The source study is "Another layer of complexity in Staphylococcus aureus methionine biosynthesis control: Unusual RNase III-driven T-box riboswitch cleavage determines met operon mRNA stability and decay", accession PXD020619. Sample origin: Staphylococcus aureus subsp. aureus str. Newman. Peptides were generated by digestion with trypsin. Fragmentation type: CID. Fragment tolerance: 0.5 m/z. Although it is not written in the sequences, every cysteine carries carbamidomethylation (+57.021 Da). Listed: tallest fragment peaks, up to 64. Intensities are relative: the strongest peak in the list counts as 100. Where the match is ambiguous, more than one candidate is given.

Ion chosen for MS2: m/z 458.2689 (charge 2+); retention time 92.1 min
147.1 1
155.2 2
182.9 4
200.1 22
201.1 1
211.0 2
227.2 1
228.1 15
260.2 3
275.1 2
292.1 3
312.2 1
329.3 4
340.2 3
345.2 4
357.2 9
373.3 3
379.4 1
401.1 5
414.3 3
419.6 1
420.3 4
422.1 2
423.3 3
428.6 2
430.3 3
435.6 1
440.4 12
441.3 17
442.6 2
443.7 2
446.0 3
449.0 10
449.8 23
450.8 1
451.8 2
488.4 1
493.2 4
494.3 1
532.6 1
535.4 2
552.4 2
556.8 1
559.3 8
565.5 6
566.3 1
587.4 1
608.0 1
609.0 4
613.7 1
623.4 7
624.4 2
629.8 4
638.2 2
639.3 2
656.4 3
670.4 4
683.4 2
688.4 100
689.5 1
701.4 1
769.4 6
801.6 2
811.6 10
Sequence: NIEWLIK
Assignment confidence: 0.99
Precursor mass error: +0.8 ppm
Matched intensity: 54%
Backbone bonds with an ion: 5 of 6
Peaks accounted for: a2 = 200.1 | b2-NH3 = 211.0 | b2 = 228.1 | y2 = 260.2 | a3 = 329.3 | b3-NH3 = 340.2 | b3 = 357.2 | y3 = 373.3 | precursor-H2O++ = 449.0 | y4 = 559.3 | b5 = 656.4 | y5-H2O = 670.4 | y5 = 688.4 | y5 isotope = 689.5 | b6 = 769.4